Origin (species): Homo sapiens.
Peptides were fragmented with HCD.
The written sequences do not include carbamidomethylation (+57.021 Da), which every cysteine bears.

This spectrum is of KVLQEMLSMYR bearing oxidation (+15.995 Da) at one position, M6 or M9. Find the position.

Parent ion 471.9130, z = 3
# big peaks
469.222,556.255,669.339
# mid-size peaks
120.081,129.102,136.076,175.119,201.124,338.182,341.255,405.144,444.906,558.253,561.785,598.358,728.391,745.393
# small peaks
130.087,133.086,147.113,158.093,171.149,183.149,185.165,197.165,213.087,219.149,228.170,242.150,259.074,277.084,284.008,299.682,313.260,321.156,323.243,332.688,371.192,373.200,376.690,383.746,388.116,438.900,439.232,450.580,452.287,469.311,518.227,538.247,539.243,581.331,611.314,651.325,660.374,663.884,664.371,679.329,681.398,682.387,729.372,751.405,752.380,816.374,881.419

So it is M6: KVLQEM(ox)LSMYR. M6 fits y3+ at 469.222, y4+ at 556.255 and y5+ at 669.339; the alternative, M9, fails to.

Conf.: very strong
Peak labels:
* 175.119 = y1+ +R
* 338.182 = y2+ +Y
* 469.222 = y3+ +M
* 556.255 = y4+ +S
* 669.339 = y5+ +L
* 816.374 = y6+ +M(ox)
* 228.170 = b2+ +KV
* 341.255 = b3+ +L
* 469.311 = b4+ +Q
* 598.358 = b5+ +E
* 299.682 = b5++
* 745.393 = b6+ +M(ox)
* 373.200 = b6++
* 158.093 = y1-NH3+
* 321.156 = y2-NH3+
* 538.247 = y4-H2O+
* 651.325 = y5-H2O+
* 752.380 = y6-CH4SO+
* 881.419 = y7-CH4SO+
* 323.243 = b3-H2O+
* 452.287 = b4-NH3+
* 581.331 = b5-NH3+
* 681.398 = b6-CH4SO+
* 313.260 = a3+
* 450.580 = prec-CH4SO+++
* 201.124 = internal-LS
* 242.150 = internal-LQ
* 259.074 = internal-EM(ox)-H2O
* 277.084 = internal-EM(ox)
* 371.192 = internal-LQE
* 405.144 = internal-QEM(ox)
* 518.227 = internal-LQEM(ox)
* 136.076 = Imm-Y